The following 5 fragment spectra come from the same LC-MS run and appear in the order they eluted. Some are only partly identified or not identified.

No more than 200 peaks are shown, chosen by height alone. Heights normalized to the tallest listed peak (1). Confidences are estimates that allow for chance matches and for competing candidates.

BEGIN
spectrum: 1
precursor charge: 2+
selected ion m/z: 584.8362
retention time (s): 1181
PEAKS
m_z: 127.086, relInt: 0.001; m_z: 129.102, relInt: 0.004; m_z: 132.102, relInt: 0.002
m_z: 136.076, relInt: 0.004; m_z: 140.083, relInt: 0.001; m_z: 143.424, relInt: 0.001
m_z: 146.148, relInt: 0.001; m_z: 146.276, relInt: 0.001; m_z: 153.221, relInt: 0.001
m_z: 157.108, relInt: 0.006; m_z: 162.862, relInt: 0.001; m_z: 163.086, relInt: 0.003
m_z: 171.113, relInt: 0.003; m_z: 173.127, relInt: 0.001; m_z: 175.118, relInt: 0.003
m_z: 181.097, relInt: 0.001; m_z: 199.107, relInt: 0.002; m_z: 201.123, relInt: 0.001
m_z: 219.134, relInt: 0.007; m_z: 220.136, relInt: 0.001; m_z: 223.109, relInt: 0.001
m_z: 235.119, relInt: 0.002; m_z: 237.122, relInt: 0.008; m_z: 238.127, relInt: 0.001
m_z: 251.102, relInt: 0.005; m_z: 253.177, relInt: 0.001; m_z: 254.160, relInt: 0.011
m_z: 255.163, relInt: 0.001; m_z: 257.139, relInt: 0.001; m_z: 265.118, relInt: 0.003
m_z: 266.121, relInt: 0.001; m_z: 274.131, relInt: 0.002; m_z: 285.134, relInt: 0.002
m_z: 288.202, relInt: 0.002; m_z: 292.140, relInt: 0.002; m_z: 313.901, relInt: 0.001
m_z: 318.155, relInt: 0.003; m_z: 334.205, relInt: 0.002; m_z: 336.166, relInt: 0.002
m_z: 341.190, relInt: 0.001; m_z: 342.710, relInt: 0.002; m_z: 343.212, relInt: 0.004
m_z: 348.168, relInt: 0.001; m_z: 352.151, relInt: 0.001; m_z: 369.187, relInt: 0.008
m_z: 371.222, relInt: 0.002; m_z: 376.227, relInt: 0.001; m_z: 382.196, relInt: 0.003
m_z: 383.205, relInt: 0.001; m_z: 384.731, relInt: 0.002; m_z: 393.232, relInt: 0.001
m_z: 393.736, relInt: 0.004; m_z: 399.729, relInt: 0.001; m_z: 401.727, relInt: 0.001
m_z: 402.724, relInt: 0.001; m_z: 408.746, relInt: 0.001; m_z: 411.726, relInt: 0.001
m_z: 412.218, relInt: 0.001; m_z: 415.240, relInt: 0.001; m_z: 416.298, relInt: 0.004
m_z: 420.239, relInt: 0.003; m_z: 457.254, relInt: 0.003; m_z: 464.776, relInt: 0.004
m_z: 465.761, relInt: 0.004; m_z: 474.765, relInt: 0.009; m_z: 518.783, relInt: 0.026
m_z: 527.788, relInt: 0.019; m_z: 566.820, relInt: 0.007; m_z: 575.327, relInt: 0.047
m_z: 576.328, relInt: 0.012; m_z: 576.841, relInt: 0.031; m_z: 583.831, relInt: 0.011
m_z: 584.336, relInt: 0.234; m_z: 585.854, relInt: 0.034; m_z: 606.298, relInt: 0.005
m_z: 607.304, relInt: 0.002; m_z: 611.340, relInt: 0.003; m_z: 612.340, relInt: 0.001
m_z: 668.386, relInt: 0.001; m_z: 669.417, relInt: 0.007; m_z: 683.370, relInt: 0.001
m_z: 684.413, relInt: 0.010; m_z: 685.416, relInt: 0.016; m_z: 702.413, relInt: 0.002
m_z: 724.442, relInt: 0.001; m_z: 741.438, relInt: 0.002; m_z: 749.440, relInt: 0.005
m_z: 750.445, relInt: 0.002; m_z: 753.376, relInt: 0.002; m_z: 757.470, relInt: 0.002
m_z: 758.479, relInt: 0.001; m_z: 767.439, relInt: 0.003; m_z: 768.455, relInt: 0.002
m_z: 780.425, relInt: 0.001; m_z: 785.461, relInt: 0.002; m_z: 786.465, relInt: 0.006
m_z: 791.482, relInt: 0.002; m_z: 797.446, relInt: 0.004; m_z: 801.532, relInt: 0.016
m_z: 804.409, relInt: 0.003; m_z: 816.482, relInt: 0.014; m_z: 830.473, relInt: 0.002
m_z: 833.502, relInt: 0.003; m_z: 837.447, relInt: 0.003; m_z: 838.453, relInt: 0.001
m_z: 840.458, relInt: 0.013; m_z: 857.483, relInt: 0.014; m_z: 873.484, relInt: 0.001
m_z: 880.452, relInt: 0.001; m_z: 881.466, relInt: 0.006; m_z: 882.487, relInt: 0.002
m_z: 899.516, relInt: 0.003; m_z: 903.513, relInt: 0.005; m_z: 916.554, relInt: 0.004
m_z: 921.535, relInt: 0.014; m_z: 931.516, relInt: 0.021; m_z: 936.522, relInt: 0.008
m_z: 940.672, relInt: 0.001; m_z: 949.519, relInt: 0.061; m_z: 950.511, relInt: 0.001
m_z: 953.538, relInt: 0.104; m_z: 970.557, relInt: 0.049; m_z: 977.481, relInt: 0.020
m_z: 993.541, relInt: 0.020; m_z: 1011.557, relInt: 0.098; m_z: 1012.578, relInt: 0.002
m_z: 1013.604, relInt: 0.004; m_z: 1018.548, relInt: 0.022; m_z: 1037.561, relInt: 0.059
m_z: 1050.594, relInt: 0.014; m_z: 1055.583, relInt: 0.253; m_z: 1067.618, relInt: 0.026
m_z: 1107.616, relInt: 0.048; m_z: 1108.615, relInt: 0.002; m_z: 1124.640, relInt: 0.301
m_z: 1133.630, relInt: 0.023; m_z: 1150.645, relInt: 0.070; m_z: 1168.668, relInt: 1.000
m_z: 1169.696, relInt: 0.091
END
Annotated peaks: 132.102: y1; 288.202: y2; 416.298: y3; 833.502: y6; 970.557: y7; 1067.618: y8; 199.107: b2; 336.166: b3; 753.376: b6; 881.466: b7; 1037.561: b8; 669.417: y5-NH3; 816.482: y6-NH3; 408.746: y6-NH3^2; 953.538: y7-NH3; 1050.594: y8-NH3; 181.097: b2-H2O; 318.155: b3-H2O; 171.113: a2; 1168.668: p
Proposed peptide: TPHFNRKRL (prob. 0.90)
Chemical formula: C52H85N19O12
Matched intensity: 43%
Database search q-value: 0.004

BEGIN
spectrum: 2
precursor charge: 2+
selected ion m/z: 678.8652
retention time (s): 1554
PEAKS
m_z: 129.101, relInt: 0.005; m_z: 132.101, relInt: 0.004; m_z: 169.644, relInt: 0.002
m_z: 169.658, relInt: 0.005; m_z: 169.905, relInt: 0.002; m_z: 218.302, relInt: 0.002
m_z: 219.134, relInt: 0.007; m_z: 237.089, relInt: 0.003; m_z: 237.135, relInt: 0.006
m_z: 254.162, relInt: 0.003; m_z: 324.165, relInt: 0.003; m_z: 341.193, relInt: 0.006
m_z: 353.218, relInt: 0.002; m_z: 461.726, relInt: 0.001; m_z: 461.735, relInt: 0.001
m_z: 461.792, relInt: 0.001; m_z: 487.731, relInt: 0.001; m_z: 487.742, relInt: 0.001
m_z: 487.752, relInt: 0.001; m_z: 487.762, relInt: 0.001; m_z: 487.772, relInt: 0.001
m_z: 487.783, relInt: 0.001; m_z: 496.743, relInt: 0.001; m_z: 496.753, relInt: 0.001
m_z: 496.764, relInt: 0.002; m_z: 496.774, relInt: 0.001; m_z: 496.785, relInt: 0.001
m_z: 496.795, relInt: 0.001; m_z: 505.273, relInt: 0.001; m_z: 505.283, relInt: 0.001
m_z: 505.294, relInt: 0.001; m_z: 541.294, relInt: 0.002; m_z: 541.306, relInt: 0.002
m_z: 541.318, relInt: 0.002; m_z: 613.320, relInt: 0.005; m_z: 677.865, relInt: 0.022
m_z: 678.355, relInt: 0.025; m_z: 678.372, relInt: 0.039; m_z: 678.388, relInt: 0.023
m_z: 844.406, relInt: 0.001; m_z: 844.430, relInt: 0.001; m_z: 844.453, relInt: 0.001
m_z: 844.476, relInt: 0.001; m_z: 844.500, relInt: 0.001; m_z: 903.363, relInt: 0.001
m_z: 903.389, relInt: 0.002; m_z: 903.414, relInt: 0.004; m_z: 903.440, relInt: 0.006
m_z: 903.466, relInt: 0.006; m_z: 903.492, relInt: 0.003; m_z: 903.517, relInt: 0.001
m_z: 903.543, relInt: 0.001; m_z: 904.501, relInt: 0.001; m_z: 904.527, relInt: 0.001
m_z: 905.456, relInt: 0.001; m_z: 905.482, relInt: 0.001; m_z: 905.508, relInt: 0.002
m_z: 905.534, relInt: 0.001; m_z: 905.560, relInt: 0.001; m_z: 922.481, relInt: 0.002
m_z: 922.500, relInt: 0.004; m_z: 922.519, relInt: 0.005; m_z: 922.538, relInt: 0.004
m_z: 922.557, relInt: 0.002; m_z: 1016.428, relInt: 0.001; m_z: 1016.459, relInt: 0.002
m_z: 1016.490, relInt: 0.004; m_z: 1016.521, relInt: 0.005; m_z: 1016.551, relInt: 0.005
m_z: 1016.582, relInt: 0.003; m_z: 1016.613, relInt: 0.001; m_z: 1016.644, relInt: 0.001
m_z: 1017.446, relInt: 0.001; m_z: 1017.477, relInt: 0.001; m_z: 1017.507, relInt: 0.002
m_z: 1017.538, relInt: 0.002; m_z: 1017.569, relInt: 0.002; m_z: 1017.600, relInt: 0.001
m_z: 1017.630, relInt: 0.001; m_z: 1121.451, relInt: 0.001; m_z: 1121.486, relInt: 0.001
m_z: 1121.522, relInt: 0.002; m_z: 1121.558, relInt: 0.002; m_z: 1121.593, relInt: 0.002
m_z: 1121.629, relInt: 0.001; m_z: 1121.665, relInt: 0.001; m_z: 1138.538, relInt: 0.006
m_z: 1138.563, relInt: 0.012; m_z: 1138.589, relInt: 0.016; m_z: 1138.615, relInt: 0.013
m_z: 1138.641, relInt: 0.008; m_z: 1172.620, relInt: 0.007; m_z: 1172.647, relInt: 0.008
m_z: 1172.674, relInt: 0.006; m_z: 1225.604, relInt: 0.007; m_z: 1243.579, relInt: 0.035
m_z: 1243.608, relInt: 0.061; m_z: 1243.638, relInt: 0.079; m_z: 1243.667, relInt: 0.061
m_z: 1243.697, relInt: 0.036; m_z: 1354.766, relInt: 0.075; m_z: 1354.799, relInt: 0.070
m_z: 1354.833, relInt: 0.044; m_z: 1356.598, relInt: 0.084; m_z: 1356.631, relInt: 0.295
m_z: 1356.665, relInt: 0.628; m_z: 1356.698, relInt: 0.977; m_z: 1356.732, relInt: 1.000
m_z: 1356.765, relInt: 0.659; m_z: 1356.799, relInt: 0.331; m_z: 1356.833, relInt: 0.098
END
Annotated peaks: 132.101: y1; 219.134: y2; 903.466: y8; 1016.551: y9; 1172.647: y10; 341.193: b3; 541.306: b5; 922.519: b8; 505.283: b9^2; 1138.589: b10; 1225.604: b11; 613.320: b11^2; 324.165: b3-NH3; 905.508: b8-NH3; 496.764: b9-NH3^2; 1121.558: b10-NH3; 1356.732: p
Proposed peptide: SPRLSQPRSESL (prob. 0.60)

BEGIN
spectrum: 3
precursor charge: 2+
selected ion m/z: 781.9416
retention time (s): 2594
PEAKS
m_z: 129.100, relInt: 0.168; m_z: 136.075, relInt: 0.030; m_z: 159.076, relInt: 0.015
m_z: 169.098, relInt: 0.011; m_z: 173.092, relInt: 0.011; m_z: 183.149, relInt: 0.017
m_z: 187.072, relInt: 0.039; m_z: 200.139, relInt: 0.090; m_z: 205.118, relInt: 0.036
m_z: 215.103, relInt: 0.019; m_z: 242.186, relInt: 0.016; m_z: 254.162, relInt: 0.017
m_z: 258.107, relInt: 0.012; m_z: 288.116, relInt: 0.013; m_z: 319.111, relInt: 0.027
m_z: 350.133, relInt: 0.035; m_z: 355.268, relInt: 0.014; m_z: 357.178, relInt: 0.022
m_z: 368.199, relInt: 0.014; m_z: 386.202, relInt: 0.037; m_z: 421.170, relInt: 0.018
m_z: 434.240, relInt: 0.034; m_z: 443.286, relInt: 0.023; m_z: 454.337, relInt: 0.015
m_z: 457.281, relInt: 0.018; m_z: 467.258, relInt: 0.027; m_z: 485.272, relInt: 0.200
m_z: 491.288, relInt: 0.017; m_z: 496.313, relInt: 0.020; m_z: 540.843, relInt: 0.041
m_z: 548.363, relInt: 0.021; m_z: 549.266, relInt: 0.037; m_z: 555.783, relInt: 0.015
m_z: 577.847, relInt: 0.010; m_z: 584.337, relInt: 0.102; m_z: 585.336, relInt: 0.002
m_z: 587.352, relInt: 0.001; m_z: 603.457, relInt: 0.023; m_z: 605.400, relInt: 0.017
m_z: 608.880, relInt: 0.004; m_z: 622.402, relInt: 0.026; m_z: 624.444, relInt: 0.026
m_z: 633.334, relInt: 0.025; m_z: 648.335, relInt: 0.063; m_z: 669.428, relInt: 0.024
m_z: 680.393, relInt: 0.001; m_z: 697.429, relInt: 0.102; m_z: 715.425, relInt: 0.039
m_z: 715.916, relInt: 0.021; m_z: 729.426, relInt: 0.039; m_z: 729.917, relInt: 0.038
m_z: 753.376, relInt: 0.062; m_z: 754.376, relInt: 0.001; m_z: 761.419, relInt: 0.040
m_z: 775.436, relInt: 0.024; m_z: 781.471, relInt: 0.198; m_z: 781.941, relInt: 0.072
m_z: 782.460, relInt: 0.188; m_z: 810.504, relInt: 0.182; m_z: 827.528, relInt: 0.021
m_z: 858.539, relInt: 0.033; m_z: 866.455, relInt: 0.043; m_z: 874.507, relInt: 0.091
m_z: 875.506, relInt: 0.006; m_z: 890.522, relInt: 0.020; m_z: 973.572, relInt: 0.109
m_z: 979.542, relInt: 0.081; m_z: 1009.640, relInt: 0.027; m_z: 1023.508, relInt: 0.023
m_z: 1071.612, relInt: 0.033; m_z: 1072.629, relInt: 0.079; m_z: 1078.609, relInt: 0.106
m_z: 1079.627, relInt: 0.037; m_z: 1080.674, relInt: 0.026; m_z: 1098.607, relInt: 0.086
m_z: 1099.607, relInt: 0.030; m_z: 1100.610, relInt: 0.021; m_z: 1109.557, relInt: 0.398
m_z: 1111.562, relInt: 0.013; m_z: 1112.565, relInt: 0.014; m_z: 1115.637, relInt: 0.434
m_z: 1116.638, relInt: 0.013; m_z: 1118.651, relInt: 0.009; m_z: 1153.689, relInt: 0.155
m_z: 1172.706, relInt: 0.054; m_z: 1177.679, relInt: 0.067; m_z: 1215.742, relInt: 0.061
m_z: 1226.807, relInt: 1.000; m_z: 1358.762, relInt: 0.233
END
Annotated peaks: 205.118: y2; 753.376: y7; 866.455: y8; 979.542: y9; 1078.609: y10; 1177.679: y11; 187.072: b2; 258.107: b3; 386.202: b4; 485.272: b5; 584.337: b6; 697.429: b7; 810.504: b8; 1009.640: b10; 1080.674: b11; 540.843: b11^2; 1358.762: b13; 729.426: b14^2; 467.258: b5-H2O; 680.393: b7-NH3; 496.313: b10-H2O^2; 159.076: a2; 669.428: a7; 781.941: p^2; 350.133: int. AYD; 355.268: int. LLK; 421.170: int. AAYD; 434.240: int. KAAY; 454.337: int. VLLK; 136.075: immonium Y; 585.336: b6 13C; 754.376: y7 13C
Proposed peptide: GEAKVVLLKAAYDVS (prob. 0.99)
Chemical formula: C71H119N17O22
Matched intensity: 30%
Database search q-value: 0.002

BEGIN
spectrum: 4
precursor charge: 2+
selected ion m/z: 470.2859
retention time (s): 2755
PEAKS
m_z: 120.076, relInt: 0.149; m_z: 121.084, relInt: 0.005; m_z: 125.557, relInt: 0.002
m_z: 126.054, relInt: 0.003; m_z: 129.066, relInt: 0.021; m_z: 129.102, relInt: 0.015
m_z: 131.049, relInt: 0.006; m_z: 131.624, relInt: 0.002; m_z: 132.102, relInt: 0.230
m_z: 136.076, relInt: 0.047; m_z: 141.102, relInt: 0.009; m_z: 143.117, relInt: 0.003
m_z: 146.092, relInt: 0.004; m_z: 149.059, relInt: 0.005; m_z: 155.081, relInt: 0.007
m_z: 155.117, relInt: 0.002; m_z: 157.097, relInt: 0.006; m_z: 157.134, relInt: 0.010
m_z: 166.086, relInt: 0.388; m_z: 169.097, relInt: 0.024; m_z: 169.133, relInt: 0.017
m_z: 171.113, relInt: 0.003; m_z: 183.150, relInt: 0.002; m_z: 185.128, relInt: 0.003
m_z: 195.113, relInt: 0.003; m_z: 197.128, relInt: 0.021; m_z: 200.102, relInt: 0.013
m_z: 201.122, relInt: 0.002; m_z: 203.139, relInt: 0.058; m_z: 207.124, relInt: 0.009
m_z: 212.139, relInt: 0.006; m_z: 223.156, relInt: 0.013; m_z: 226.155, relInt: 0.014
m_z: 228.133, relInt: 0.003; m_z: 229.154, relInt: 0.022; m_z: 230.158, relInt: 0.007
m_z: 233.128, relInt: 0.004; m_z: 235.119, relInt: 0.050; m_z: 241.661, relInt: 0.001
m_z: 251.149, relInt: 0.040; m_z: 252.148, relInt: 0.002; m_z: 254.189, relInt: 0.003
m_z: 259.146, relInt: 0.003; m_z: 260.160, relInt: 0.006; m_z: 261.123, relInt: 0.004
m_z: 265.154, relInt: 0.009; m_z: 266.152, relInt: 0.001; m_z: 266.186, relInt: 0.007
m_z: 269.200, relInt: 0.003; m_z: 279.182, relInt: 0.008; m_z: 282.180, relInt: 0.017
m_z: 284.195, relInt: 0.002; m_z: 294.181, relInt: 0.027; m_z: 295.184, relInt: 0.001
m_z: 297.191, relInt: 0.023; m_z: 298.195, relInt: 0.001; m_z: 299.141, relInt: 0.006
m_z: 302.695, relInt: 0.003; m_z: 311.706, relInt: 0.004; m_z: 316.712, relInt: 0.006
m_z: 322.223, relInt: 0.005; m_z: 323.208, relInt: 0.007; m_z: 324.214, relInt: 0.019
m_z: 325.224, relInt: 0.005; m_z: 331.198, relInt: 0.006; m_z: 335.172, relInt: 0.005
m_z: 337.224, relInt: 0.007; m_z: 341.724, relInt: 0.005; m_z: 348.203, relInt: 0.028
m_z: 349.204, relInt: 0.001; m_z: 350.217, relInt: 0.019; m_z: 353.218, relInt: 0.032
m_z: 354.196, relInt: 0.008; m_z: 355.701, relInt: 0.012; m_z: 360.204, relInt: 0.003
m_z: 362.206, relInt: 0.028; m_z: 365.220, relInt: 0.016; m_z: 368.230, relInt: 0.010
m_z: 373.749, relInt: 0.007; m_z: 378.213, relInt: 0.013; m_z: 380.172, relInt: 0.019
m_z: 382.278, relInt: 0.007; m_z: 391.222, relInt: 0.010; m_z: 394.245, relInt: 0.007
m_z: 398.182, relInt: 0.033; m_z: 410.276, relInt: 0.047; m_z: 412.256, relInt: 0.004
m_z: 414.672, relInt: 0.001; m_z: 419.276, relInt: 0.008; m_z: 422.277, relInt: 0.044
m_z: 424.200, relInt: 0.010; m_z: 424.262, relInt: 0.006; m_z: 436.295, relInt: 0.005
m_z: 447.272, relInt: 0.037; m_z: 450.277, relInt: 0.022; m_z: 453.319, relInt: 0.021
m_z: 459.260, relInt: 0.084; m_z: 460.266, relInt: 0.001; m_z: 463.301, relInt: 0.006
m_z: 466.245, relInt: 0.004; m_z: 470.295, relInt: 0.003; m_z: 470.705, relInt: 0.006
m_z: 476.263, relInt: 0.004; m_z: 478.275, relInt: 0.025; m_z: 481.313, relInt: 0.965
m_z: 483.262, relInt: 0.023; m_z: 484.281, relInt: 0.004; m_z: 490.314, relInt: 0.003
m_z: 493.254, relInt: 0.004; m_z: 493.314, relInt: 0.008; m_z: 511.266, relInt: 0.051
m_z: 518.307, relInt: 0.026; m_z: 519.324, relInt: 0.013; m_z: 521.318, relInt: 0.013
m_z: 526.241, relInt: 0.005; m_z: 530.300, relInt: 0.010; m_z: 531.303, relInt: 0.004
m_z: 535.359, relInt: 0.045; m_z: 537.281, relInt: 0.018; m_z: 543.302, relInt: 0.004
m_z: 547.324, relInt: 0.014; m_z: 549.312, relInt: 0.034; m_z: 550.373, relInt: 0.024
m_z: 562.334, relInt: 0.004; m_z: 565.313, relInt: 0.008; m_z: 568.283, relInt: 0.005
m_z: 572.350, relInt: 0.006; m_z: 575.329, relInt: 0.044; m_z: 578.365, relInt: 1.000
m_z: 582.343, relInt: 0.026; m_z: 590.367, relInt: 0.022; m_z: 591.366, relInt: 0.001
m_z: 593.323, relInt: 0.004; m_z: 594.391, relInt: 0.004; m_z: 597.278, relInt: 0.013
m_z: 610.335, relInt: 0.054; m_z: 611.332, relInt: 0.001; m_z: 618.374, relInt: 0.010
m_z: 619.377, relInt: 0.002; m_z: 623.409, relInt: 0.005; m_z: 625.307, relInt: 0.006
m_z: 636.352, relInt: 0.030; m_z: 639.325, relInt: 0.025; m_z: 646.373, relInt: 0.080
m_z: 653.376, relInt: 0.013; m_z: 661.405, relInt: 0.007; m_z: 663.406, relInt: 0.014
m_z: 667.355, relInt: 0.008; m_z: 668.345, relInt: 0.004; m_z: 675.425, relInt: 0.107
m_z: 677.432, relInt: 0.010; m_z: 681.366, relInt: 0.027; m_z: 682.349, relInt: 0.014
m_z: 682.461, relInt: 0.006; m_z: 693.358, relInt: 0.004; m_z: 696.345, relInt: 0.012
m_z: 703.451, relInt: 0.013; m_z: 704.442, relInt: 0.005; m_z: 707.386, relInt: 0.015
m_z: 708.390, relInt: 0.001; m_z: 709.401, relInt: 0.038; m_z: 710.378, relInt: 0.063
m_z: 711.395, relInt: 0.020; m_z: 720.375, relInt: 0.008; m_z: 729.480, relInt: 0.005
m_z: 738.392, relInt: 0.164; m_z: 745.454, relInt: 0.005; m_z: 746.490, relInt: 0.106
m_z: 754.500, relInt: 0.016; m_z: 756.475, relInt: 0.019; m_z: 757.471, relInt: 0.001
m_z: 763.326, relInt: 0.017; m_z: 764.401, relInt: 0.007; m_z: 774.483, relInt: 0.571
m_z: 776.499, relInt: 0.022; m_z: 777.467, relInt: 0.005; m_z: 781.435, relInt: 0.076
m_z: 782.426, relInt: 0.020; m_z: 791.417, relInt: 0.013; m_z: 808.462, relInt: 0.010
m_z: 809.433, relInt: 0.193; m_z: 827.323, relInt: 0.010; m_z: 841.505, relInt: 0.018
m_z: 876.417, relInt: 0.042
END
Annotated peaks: 166.086: y1; 265.154: y2; 362.206: y3; 459.260: y4; 530.300: y5; 226.155: b2; 297.191: b3; 410.276: b4; 481.313: b5; 578.365: b6; 675.425: b7; 774.483: b8; 279.182: b3-H2O; 197.128: b4-NH3^2; 463.301: b5-H2O; 756.475: b8-H2O; 269.200: a3; 382.278: a4; 453.319: a5; 550.373: a6; 746.490: a8; 141.102: int. PA-CO; 157.134: int. AI-CO; 169.097: int. PA; 185.128: int. AI; 195.113: int. PP; 266.152: int. APP; 282.180: int. PAI; 294.181: int. PPV; 353.218: int. PAIA; 365.220: int. APPV; 547.324: int. PAIAPP; 295.184: int. PPV 13C; 298.195: b3 13C; 460.266: y4 13C; 531.303: y5 13C
Proposed peptide: KPAIAPPVF (prob. 0.99)
Chemical formula: C47H74N10O10
Matched intensity: 57%
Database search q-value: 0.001

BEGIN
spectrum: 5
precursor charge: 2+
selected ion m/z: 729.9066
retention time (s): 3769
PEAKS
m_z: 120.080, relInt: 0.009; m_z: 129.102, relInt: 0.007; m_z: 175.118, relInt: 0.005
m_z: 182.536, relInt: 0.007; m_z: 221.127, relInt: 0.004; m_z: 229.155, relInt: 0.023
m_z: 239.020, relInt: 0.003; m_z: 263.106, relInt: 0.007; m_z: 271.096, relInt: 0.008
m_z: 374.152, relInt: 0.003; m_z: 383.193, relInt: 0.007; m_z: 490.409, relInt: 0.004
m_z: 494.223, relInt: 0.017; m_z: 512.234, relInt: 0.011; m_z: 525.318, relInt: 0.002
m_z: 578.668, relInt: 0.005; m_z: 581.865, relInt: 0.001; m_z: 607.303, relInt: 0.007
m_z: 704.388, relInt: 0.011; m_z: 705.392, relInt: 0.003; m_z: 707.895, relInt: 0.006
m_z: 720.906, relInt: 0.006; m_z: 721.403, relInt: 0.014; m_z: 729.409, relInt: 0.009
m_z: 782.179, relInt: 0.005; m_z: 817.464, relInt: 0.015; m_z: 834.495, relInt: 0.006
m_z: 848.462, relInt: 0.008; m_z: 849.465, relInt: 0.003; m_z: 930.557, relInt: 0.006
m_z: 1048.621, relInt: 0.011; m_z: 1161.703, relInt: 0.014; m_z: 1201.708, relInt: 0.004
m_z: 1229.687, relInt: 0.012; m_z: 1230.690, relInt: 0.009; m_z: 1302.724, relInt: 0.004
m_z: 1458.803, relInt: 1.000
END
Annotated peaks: 175.118: y1; 721.403: y6; 834.495: y7; 1048.621: y9; 1161.703: y10; 512.234: b5; 704.388: y6-NH3; 817.464: y7-NH3; 930.557: y8-NH3; 494.223: b5-H2O; 607.303: b6-H2O; 720.906: p-H2O^2; 1458.803: p; 120.080: immonium F; 705.392: y6-NH3 13C
Proposed peptide: [Gln->pyro-Glu]-QGEITILSVGRFR (prob. 0.90)
Chemical formula: C65H107N19O19
Matched intensity: 89%
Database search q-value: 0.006

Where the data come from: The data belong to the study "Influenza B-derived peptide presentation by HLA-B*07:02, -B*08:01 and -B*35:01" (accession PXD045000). Sample from Homo sapiens. Experimental condition: strain: C1R.B*07:02; material: B-lymphoblastoid cells; genotype: transfected with HLA-B*07:02; treatment: uninfected; extract: HLA class I peptides immunopurified with W6/32 antibody; fraction: pool 1. Digestion protocol: none (no protease). Analysis was carried out on Q Exactive.